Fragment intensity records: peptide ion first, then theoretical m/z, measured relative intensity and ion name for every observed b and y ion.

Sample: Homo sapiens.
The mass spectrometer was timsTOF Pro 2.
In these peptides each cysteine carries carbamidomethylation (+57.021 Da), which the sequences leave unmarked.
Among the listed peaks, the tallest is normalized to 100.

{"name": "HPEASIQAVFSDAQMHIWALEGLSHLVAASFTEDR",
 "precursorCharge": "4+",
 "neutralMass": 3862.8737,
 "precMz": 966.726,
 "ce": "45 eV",
 "mz_values": [235.1190,290.1459,417.7089,467.2431,498.2433,520.2361,584.2933,623.3148,635.3148,666.8307,677.3253,723.3728,751.8835,754.3366,763.3734,806.8749,816.4048,825.3737,834.4105,875.4043,896.4108,908.4654,931.9464,933.4789,995.4792,1001.5051,1058.0471,1060.5045,1108.5634,1117.0466,1126.5765,1167.5793,1181.5679,1192.0968,1210.0786,1266.6206,1282.6062,1291.6447,1310.1366,1332.6543,1349.1581,1392.6742,1466.2084,1481.7019,1551.2611],
 "intensity_values": [35,65,44,54,40,50,43,30,36,65,47,48,48,40,35,49,54,72,38,33,25,37,35,35,100,39,41,32,30,51,21,56,29,41,32,32,35,36,29,30,46,14,56,37,25],
 "annotation": ["b2","y2","b8 2+","b9 2+","y9 2+","y4","b11 2+","y11 2+","b6","y12 2+","b13 2+","y13 2+","y14 2+","y6","b7","b15 2+","y15 2+","y7","b8","b16 2+","y8","y17 2+","b17 2+","b9","y9","y18 2+","y19 2+","b19 2+","y10","b20 2+","y20 2+","b11","b21 2+","y21 2+","b22 2+","b23 2+","b12","y23 2+","b24 2+","y12","y24 2+","y25 2+","y26 2+","b14","y28 2+"]}

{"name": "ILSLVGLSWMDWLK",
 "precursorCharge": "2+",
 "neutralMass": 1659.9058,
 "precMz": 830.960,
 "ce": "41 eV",
 "mz_values": [314.2074,427.2915,446.2762,526.3599,561.3031,583.3813,692.3436,965.4550,969.5768,1078.5391,1135.5604,1234.6289],
 "intensity_values": [78,64,17,100,28,59,35,36,17,48,42,30],
 "annotation": ["b3","b4","y3","b5","y4","b6","y5","y7","b9","y8","y9","y10"]}

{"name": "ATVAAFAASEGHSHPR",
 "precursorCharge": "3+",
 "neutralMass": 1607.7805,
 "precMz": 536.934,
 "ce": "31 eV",
 "mz_values": [272.1717,453.7125,489.2310,496.2627,524.7496,561.3031,598.2838,633.3216,633.8024,669.3153,669.3209,690.3430,718.8551,769.3790,819.3856,906.4177,977.4548,1048.4918],
 "intensity_values": [46,67,49,45,77,25,100,71,76,77,99,42,60,54,27,55,27,41],
 "annotation": ["y2","y8 2+","y9 2+","y4","y10 2+","b6","y11 2+","y5","y12 2+","b14 2+","y13 2+","y6","y14 2+","y15 2+","y7","y8","y9","y10"]}

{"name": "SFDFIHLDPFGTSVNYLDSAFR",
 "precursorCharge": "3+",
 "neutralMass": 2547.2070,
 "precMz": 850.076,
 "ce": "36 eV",
 "mz_values": [235.1077,322.1874,350.1347,393.2245,436.2191,480.2565,493.2405,497.2031,536.7585,542.7747,586.2908,595.2834,610.2871,610.2928,636.8146,638.8035,665.3253,689.3273,708.3675,732.8433,747.3461,782.3776,787.3859,839.3990,860.4301,871.4308,920.9307,975.4570,977.4727,985.4738,1026.5129,1072.5098,1084.5422,1100.0471,1157.5605,1171.5742,1219.5782,1276.5997,1329.6433,1377.6473,1464.6794,1563.7478,1573.7645],
 "intensity_values": [39,4,20,49,49,9,25,38,77,41,41,58,54,60,50,42,46,73,71,41,25,44,44,41,45,60,100,27,20,75,55,4,32,48,34,26,31,29,4,41,5,15,28],
 "annotation": ["b2","y2","b3","y3","y7 2+","y4","y8 2+","b4","b9 2+","y9 2+","y10 2+","y5","b5","b10 2+","y11 2+","b11 2+","y12 2+","b12 2+","y6","b13 2+","b6","b14 2+","y14 2+","b15 2+","b7","y7","b16 2+","b8","b17 2+","y8","y18 2+","b9","y9","y19 2+","y20 2+","y10","b10","b11","y12","b12","b13","b14","y14"]}

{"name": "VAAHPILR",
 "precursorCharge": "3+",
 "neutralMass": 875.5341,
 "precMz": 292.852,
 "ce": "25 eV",
 "mz_values": [288.2030,318.2030,401.2871,498.3398,635.3987,706.4359],
 "intensity_values": [4,8,18,100,16,8],
 "annotation": ["y2","y5 2+","y3","y4","y5","y6"]}

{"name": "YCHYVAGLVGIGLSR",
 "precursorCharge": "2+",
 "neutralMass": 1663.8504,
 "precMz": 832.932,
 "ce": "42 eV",
 "mz_values": [432.2565,461.1602,545.3406,602.3621,624.2235,701.4304,723.2919,794.3290,814.5145,851.3505,871.5359,942.5731,964.4346,1041.6415,1063.5029,1204.7048,1341.7638],
 "intensity_values": [37,66,43,100,97,45,71,95,37,58,49,85,53,69,40,88,83],
 "annotation": ["y4","b3","y5","y6","b4","y7","b5","b6","y8","b7","y9","y10","b8","y11","b9","y12","y13"]}

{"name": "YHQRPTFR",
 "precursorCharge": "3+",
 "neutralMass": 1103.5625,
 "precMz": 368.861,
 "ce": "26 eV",
 "mz_values": [301.1295,322.1874,338.6981,402.7274,423.2350,429.1881,465.7327,471.2568,520.2878,585.2892,676.3889,804.4475],
 "intensity_values": [77,57,82,78,22,58,5,100,62,81,22,18],
 "annotation": ["b2","y2","y5 2+","y6 2+","y3","b3","b7 2+","y7 2+","y4","b4","y5","y6"]}

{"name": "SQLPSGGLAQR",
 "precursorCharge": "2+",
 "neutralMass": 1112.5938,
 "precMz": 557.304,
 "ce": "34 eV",
 "mz_values": [329.1819,513.2667,544.3202,601.3416,740.3937,811.4308,939.4894],
 "intensity_values": [78,64,18,79,100,86,32],
 "annotation": ["b3","b5","y5","y6","b8","b9","b10"]}

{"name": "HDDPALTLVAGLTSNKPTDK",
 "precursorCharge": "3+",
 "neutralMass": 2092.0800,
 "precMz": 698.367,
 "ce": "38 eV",
 "mz_values": [253.0931,262.1397,363.1874,368.1201,375.6745,395.2087,432.2165,445.7325,460.2402,465.1729,481.7507,517.2693,530.7853,536.2100,545.7800,566.3038,588.3351,602.3220,615.8381,649.2940,672.3801,702.3781,750.3417,789.4101,817.4308,863.4258,863.4909,890.4578,921.0044,962.4942,973.9946,978.5178,1003.5419,1033.5312,1060.5634,1090.5527,1131.6005,1230.6688,1444.8005],
 "intensity_values": [49,33,33,26,32,27,40,34,69,25,53,75,39,100,76,38,37,26,34,44,30,28,97,39,25,76,42,59,39,25,22,16,24,38,59,28,59,21,8],
 "annotation": ["b2","y2","y3","b3","b7 2+","y7 2+","b8 2+","y8 2+","y4","b4","b9 2+","b10 2+","y10 2+","b5","b11 2+","y11 2+","y5","b12 2+","y12 2+","b6","y13 2+","y6","b7","y7","b16 2+","b8","y17 2+","y8","y18 2+","b9","b19 2+","y19 2+","y9","b10","y10","b11","y11","y12","y14"]}

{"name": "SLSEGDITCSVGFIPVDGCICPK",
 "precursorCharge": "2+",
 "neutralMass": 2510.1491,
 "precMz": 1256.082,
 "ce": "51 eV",
 "mz_values": [404.1962,589.2464,677.3109,702.3304,803.3781,849.3593,963.4088,1045.4805,1050.4408,1149.5093,1158.5646,1305.6329,1362.6544,1466.6832],
 "intensity_values": [90,33,75,48,52,59,100,78,43,71,41,38,81,56],
 "annotation": ["y3","b6","y5","b7","b8","y7","b9","y9","b10","b11","y10","y11","y12","b14"]}

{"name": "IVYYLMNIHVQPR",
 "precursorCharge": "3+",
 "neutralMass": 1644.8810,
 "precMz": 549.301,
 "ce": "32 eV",
 "mz_values": [272.1717,376.2231,400.2303,432.2459,497.7662,499.2987,539.2864,554.3082,635.8399,636.3576,717.3715,749.4417,783.4109,863.4846,897.4539,994.5251,1107.6091,1270.6725],
 "intensity_values": [16,27,16,41,48,38,29,49,38,100,33,45,4,47,23,41,37,17],
 "annotation": ["y2","b3","y3","y7 2+","y8 2+","y4","b4","y9 2+","y10 2+","y5","y11 2+","y6","b6","y7","b7","y8","y9","y10"]}

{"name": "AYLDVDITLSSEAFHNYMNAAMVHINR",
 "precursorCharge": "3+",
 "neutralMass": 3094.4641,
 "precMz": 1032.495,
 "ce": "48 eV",
 "mz_values": [235.1077,289.1619,348.1918,463.2187,513.2691,539.3049,562.2872,578.7893,638.3733,660.3210,677.3141,769.4138,785.8719,790.3981,840.4509,859.4061,891.4458,894.9247,959.4460,1002.9620,1004.5299,1025.5309,1046.4780,1103.0200,1153.5438,1164.0361,1210.0859,1267.5994,1307.6366,1317.1335,1374.6471,1431.1891,1433.6776],
 "intensity_values": [94,39,48,82,43,36,46,46,43,14,78,50,42,39,21,14,39,25,45,42,21,28,34,100,54,30,11,33,22,48,46,33,24],
 "annotation": ["b2","y2","b3","b4","y9 2+","y4","b5","y10 2+","y5","y11 2+","b6","y6","y13 2+","b7","y7","y14 2+","b8","y15 2+","y16 2+","y17 2+","b9","y9","y18 2+","y19 2+","y20 2+","b21 2+","y21 2+","y22 2+","b12","y23 2+","y24 2+","y25 2+","y12"]}

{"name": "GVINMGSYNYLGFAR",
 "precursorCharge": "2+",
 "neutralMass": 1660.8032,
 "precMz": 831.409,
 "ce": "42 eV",
 "mz_values": [246.1561,270.1812,384.2242,393.2245,450.2459,515.2646,563.3300,572.2861,659.3181,726.3933,822.3815,840.4363,936.4244,1003.4996,1090.5316,1099.4877,1147.5531,1212.5718,1278.5936,1392.6365,1505.7206],
 "intensity_values": [23,27,17,25,81,51,78,13,13,50,34,100,9,39,31,20,87,14,29,35,17],
 "annotation": ["y2","b3","b4","y3","y4","b5","y5","b6","b7","y6","b8","y7","b9","y8","y9","b10","y10","b11","y11","y12","y13"]}

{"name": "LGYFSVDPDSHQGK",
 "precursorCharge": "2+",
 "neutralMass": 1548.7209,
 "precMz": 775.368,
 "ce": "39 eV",
 "mz_values": [332.1928,334.1761,469.2518,556.2838,568.2766,768.3635,782.3719,883.3904,982.4589,994.4517,1069.4908,1216.5593,1218.5426,1346.6012],
 "intensity_values": [30,41,43,40,39,100,34,46,15,29,31,39,20,24],
 "annotation": ["y3","b3","y4","y5","b5","y7","b7","y8","y9","b9","y10","y11","b11","b12"]}